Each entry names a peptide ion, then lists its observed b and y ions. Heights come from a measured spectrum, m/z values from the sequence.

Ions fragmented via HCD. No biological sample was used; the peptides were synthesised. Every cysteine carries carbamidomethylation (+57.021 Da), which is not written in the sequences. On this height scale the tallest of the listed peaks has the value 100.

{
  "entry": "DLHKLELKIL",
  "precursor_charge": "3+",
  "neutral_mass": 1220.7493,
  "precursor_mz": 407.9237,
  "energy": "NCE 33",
  "mz": [132.102, 229.118, 245.186, 304.182, 366.177, 373.281, 428.797, 486.365, 489.293, 494.272, 545.835, 553.868, 607.356, 615.408, 728.492, 736.399, 849.483, 856.587],
  "intensity": [100, 14, 33, 4, 29, 23, 11, 11, 13, 8, 5, 2, 6, 8, 8, 9, 6, 3],
  "annotation": ["y(1)+", "b(2)+", "y(2)+", "b(5)++", "b(3)+", "y(3)+", "y(7)++", "y(4)+", "b(8)++", "b(4)+", "b(9)++", "y(9)++", "b(5)+", "y(5)+", "y(6)+", "b(6)+", "b(7)+", "y(7)+"]
}

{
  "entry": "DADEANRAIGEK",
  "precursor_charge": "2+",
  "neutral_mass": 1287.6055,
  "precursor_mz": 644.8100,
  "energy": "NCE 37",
  "mz": [147.113, 187.071, 276.155, 302.098, 333.177, 429.743, 446.261, 494.265, 517.298, 551.778, 587.297, 772.322, 787.442, 843.359, 858.479, 956.443, 987.522, 1013.465, 1102.549, 1142.507],
  "intensity": [90, 100, 15, 60, 95, 17, 27, 43, 13, 43, 38, 21, 37, 42, 64, 62, 44, 37, 31, 40],
  "annotation": ["y(1)+", "b(2)+", "y(2)+", "b(3)+", "y(3)+", "y(8)++", "y(4)+", "y(9)++", "y(5)+", "y(10)++", "y(11)++", "b(7)+", "y(7)+", "b(8)+", "y(8)+", "b(9)+", "y(9)+", "b(10)+", "y(10)+", "b(11)+"]
}

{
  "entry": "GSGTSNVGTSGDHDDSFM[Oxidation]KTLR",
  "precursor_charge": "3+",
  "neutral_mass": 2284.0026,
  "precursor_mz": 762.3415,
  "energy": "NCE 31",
  "mz": [145.061, 175.119, 202.082, 303.130, 332.694, 389.251, 390.162, 449.744, 507.258, 517.346, 603.273, 633.301, 664.381, 690.814, 719.325, 813.365, 841.876, 891.410, 898.482, 948.431, 991.947, 1013.508, 1070.982, 1128.535, 1265.594],
  "intensity": [9, 11, 8, 9, 2, 5, 2, 3, 2, 3, 6, 15, 2, 2, 10, 10, 100, 21, 8, 9, 20, 4, 4, 5, 2],
  "annotation": ["b(2)+", "y(1)+", "b(3)+", "b(4)+", "y(5)++", "y(3)+", "b(5)+", "y(7)++", "y(8)++", "y(4)+", "b(7)+", "y(10)++", "y(5)+", "y(11)++", "y(12)++", "y(14)++", "y(15)++", "y(16)++", "y(7)+", "y(17)++", "y(18)++", "y(8)+", "y(20)++", "y(9)+", "y(10)+"]
}